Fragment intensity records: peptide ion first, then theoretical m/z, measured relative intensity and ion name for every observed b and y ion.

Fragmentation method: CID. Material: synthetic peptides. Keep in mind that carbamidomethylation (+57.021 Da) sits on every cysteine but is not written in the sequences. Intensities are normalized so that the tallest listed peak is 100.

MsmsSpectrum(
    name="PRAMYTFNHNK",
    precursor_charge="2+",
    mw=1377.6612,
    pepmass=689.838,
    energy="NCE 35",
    mz_array=[254.161,261.156,310.155,325.198,330.167,398.215,434.213,456.239,462.222,491.234,512.258,527.742,559.764,563.261,616.785,619.302,641.311,659.326,720.350,760.374,867.418,923.437,981.461,1054.477,1118.520,1125.515,1232.563,1281.616],
    intensity_array=[4,9,1,1,1,4,1,4,1,1,5,1,14,1,100,11,5,16,7,6,10,3,26,1,22,6,4,1],
    ann=["b2","y2","b5^2","b3","y5^2","y3","b7^2","b4","y7^2","b8^2","y4","y8^2","b9^2","y9^2","b10^2","b5","y10^2","y5","b6","y6","b7","y7","b8","y8","b9","y9","b10","y10"]
)

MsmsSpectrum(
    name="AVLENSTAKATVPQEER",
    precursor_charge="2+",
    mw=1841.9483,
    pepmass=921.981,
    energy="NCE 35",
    mz_array=[284.197,304.162,413.239,433.204,465.238,493.269,527.282,529.285,561.263,614.314,615.328,658.315,715.865,757.384,770.404,780.387,786.399,834.926,836.929,858.432,886.463,914.494,929.469,985.531,1057.564,1086.579,1128.601,1185.647,1229.648,1282.700,1316.680,1410.759,1430.723,1539.801,1559.766,1668.844,1672.850],
    intensity_array=[1,6,1,1,1,1,3,1,2,3,1,100,16,18,4,4,5,1,18,32,4,12,30,13,24,7,15,24,9,1,6,1,5,4,1,2,1],
    ann=["b3","y2","b4","y3","y8^2","b10^2","b5","y9^2","y4","b6","y11^2","y5","y13^2","y6","b15^2","y14^2","b8","b16^2","y15^2","y7","y16^2","b9","y8","b10","y9","b11","y10","b12","y11","b13","y12","b14","y13","b15","y14","b16","y15"]
)

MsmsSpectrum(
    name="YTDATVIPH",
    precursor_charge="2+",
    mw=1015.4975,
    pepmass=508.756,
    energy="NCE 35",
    mz_array=[156.077,253.130,265.118,283.668,319.187,366.214,376.701,380.145,427.224,451.182,465.282,552.230,566.330,637.367,651.298,752.394,764.383,853.441,861.435],
    intensity_array=[7,29,41,1,1,37,1,15,2,27,35,13,49,19,17,100,8,7,3],
    ann=["y1","y2","b2","y5^2","y6^2","y3","y7^2","b3","y8^2","b4","y4","b5","y5","y6","b6","y7","b7","y8","b8"]
)

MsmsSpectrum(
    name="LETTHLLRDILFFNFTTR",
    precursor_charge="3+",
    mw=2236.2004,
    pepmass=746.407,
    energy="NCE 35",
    mz_array=[243.134,276.167,291.648,344.182,348.190,377.214,393.201,445.229,466.735,482.782,523.277,524.283,540.296,582.288,596.838,637.332,638.326,653.380,695.372,715.383,726.914,771.925,785.394,800.448,808.456,828.467,857.470,896.996,931.004,932.462,947.520,964.557,998.044,1032.052,1045.547,1062.565,1079.584,1158.631,1192.668,1273.658,1305.753,1429.759,1452.821,1599.889,1655.927],
    intensity_array=[6,3,1,2,1,7,2,2,4,6,4,15,48,6,73,6,36,100,15,23,86,28,56,30,7,31,16,41,9,81,27,2,45,6,43,9,5,8,7,5,7,1,3,1,1],
    ann=["b2","y2","b5^2","b3","b6^2","y3","y6^2","b4","y7^2","b8^2","y8^2","y4","b9^2","b5","b10^2","y10^2","y5","b11^2","b6","y11^2","b12^2","y12^2","y6","b13^2","b7","y13^2","b14^2","y14^2","b15^2","y7","y15^2","b8","y16^2","b17^2","y8","y17^2","b9","y9","b10","y10","b11","y11","b12","b13","y13"]
)

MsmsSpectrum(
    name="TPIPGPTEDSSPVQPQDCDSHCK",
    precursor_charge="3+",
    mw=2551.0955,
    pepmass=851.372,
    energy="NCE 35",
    mz_array=[266.121,307.143,312.192,323.634,409.245,444.202,461.163,466.266,525.192,531.234,563.319,573.719,637.748,646.261,664.366,687.282,735.809,779.325,793.409,806.292,822.841,880.354,908.436,921.319,944.875,995.399,995.468,1043.926,1049.378,1072.436,1082.500,1120.963,1123.487,1146.430,1177.505,1179.553,1203.502,1274.489,1278.621,1373.557,1406.680,1470.610,1557.642,1631.791,1644.674,1746.818,1759.701],
    intensity_array=[1,1,6,1,1,1,1,1,1,3,1,21,1,1,1,1,10,2,2,5,3,1,2,4,1,1,1,4,1,3,14,100,4,37,3,1,1,2,6,1,7,1,1,1,1,1,1],
    ann=["y4^2","y2","b3","y5^2","b4","y3","y7^2","b5","y8^2","y4","b6","y9^2","y10^2","y5","b7","y11^2","y12^2","y13^2","b8","y6","y14^2","y15^2","b9","y7","y16^2","y17^2","b10","y18^2","y8","y19^2","b11","y20^2","b21^2","y9","y21^2","b12","b22^2","y10","b13","y11","b14","y12","y13","b16","y14","b17","y15"]
)

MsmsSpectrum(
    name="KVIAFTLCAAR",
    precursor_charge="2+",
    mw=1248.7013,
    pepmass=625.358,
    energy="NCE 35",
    mz_array=[175.119,228.171,246.156,280.184,317.193,341.255,346.181,387.250,412.292,419.716,455.234,467.265,477.224,502.784,511.776,538.302,559.360,561.310,590.308,660.408,691.356,773.492,838.424,909.461,933.523,1004.560,1022.545,1075.597,1121.614],
    intensity_array=[1,8,3,1,13,11,2,2,19,3,3,4,20,5,5,2,36,18,23,9,57,11,73,73,8,8,100,8,46],
    ann=["y1","b2","y2","b5^2","y3","b3","y6^2","b7^2","b4","y7^2","y8^2","b8^2","y4","b9^2","y9^2","b10^2","b5","y10^2","y5","b6","y6","b7","y7","y8","b8","b9","y9","b10","y10"]
)

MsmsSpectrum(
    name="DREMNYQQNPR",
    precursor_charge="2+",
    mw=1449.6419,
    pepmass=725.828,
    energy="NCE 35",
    mz_array=[272.135,272.172,386.215,401.178,403.201,405.166,469.195,514.273,532.218,533.225,590.246,590.264,638.772,642.332,646.261,668.315,805.395,809.325,919.438,937.383,1050.479,1065.442,1179.485,1179.521,1276.537],
    intensity_array=[5,5,2,1,1,1,1,3,1,1,1,1,9,7,3,100,4,1,3,1,2,3,8,8,2],
    ann=["b2","y2","y3","b3","y6^2","b6^2","b7^2","y4","b4","b8^2","b9^2","y9^2","b10^2","y5","b5","y10^2","y6","b6","y7","b7","y8","b8","b9","y9","b10"]
)

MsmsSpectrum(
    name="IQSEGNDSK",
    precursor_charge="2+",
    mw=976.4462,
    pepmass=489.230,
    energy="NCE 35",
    mz_array=[234.145,242.150,325.143,329.182,349.172,432.688,458.225,463.215,520.236,629.289,649.279,736.311,744.316,831.348],
    intensity_array=[14,51,3,8,9,17,22,5,5,1,4,100,6,1],
    ann=["y2","b2","y6^2","b3","y3","y8^2","b4","y4","y5","b6","y6","y7","b7","b8"]
)

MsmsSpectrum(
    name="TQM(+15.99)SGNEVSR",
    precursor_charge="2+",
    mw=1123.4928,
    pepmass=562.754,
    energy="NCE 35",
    mz_array=[175.119,230.114,262.151,331.167,374.683,377.149,448.201,464.181,490.262,604.305,661.326,748.358,764.288,895.394,950.388],
    intensity_array=[9,14,24,9,5,7,27,11,100,6,12,65,11,58,11],
    ann=["y1","b2","y2","y6^2","y7^2","b3","y8^2","b4","y4","y5","y6","y7","b7","y8","b9"]
)

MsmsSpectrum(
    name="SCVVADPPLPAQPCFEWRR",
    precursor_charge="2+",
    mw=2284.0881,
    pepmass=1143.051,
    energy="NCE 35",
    mz_array=[331.220,347.138,446.207,517.244,517.299,632.271,646.342,673.825,729.324,730.367,778.893,793.410,826.376,920.452,939.460,969.986,1019.520,1050.494,1099.535,1107.550,1178.552,1235.609,1332.662,1346.642,1459.726,1492.692,1653.832,1768.803,1768.859,1954.883],
    intensity_array=[3,3,35,58,58,8,94,100,9,79,62,9,11,11,32,7,7,47,37,32,17,16,5,18,7,6,20,10,10,1],
    ann=["y2","b3","b4","b5","y3","b6","y4","y10^2","b7","y11^2","y12^2","y5","b8","y15^2","b9","y16^2","y17^2","y7","y18^2","b11","y8","b12","b13","y10","y11","b14","y13","b16","y14","b17"]
)

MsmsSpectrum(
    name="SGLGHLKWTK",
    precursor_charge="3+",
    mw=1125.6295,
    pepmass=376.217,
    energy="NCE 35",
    mz_array=[145.061,147.113,217.624,226.616,248.160,258.145,281.671,283.158,315.166,338.213,347.206,406.742,434.240,435.253,440.245,452.225,490.769,491.795,520.306,562.335,565.309,675.419,693.404,812.478,869.499],
    intensity_array=[15,2,1,5,1,7,2,1,1,9,6,9,7,66,2,6,6,100,63,2,1,3,1,1,1],
    ann=["b2","y1","y3^2","b5^2","y2","b3","y4^2","b6^2","b4","y5^2","b7^2","y6^2","y3","y7^2","b8^2","b5","b9^2","y8^2","y9^2","y4","b6","y5","b7","y6","y7"]
)

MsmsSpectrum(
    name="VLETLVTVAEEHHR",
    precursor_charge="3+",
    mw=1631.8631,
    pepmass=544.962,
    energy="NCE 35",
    mz_array=[175.119,213.160,225.122,312.178,342.202,354.165,389.683,439.217,443.250,449.237,489.741,539.275,556.334,578.279,595.817,655.403,661.354,707.322,710.863,729.883,756.450,767.405,778.359,855.519,877.427,926.556,978.475,1055.598,1190.628],
    intensity_array=[1,6,1,1,4,1,1,2,1,1,3,5,1,1,5,1,1,1,100,1,1,12,2,1,1,1,1,1,1],
    ann=["y1","b2","y3^2","y2","b3","y5^2","y6^2","y7^2","b4","y3","y8^2","y9^2","b5","y4","y10^2","b6","b12^2","y5","y12^2","b13^2","b7","y13^2","y6","b8","y7","b9","y8","b10","y10"]
)